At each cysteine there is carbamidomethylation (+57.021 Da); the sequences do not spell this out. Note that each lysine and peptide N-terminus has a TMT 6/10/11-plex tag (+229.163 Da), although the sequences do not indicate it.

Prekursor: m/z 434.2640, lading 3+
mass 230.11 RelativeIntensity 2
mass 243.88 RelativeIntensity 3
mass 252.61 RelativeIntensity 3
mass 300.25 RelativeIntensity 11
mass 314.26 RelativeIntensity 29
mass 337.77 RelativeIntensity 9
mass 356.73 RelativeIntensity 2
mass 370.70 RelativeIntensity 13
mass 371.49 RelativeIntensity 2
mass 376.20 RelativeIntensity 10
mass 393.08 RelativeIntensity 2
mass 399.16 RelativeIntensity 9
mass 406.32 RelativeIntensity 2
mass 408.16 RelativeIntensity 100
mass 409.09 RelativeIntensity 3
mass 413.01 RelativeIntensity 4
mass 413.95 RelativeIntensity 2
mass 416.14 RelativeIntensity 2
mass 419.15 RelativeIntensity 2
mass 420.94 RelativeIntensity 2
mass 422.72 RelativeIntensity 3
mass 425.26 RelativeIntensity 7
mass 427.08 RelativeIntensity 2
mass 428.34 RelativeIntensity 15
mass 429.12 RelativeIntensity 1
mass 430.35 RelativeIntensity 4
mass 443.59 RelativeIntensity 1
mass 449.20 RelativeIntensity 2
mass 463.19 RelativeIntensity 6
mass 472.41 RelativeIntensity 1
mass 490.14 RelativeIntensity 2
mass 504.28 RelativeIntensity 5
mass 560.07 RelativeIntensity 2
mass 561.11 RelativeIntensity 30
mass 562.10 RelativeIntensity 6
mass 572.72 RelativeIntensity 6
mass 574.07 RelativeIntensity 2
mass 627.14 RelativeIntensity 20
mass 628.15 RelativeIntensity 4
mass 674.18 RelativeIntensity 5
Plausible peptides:
  YPHLGQK (0.99)
PTMs: only the fixed ones | Chemical formula: C55[13C]8H99N13[15N]2O14 | Theoretical neutral mass: 1299.7705 Da | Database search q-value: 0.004 | Source protein: cAMP-regulated phosphoprotein 19 (Arpp19, P56212) | Residues: 36-42 | Taxon: Mus musculus | Precursor neutral mass: 1299.770 Da
Peak annotations:
mass 230.11 RelativeIntensity 2 label unassigned
mass 243.88 RelativeIntensity 3 label unassigned
mass 252.61 RelativeIntensity 3 label y2^2
mass 300.25 RelativeIntensity 11 label unassigned
mass 314.26 RelativeIntensity 29 label b3^2
mass 337.77 RelativeIntensity 9 label y4^2
mass 356.73 RelativeIntensity 2 label unassigned
mass 370.70 RelativeIntensity 13 label b4^2
mass 371.49 RelativeIntensity 2 label unassigned
mass 376.20 RelativeIntensity 10 label y1
mass 393.08 RelativeIntensity 2 label b1
mass 399.16 RelativeIntensity 9 label b5^2
mass 406.32 RelativeIntensity 2 label unassigned
mass 408.16 RelativeIntensity 100 label unassigned
mass 409.09 RelativeIntensity 3 label unassigned
mass 413.01 RelativeIntensity 4 label unassigned
mass 413.95 RelativeIntensity 2 label unassigned
mass 416.14 RelativeIntensity 2 label unassigned
mass 419.15 RelativeIntensity 2 label unassigned
mass 420.94 RelativeIntensity 2 label unassigned
mass 422.72 RelativeIntensity 3 label unassigned
mass 425.26 RelativeIntensity 7 label unassigned
mass 427.08 RelativeIntensity 2 label unassigned
mass 428.34 RelativeIntensity 15 label parent-H2O^3
mass 429.12 RelativeIntensity 1 label unassigned
mass 430.35 RelativeIntensity 4 label unassigned
mass 443.59 RelativeIntensity 1 label unassigned
mass 449.20 RelativeIntensity 2 label unassigned
mass 463.19 RelativeIntensity 6 label b6^2
mass 472.41 RelativeIntensity 1 label unassigned
mass 490.14 RelativeIntensity 2 label b2
mass 504.28 RelativeIntensity 5 label y2
mass 560.07 RelativeIntensity 2 label unassigned
mass 561.11 RelativeIntensity 30 label y3
mass 562.10 RelativeIntensity 6 label y3 iso1
mass 572.72 RelativeIntensity 6 label unassigned
mass 574.07 RelativeIntensity 2 label unassigned
mass 627.14 RelativeIntensity 20 label b3
mass 628.15 RelativeIntensity 4 label b3 iso1
mass 674.18 RelativeIntensity 5 label y4

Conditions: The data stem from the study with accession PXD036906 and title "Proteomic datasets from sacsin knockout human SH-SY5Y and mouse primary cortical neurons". Organism of origin: Mus musculus. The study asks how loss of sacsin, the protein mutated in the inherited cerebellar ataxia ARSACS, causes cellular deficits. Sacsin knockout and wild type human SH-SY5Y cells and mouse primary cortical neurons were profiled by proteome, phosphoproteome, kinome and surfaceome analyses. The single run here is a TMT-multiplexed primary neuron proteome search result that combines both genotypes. Protein cleavage by trypsin. Precursor fragmentation: CID. Fragment masses are of low resolution, good to about 0.5 m/z.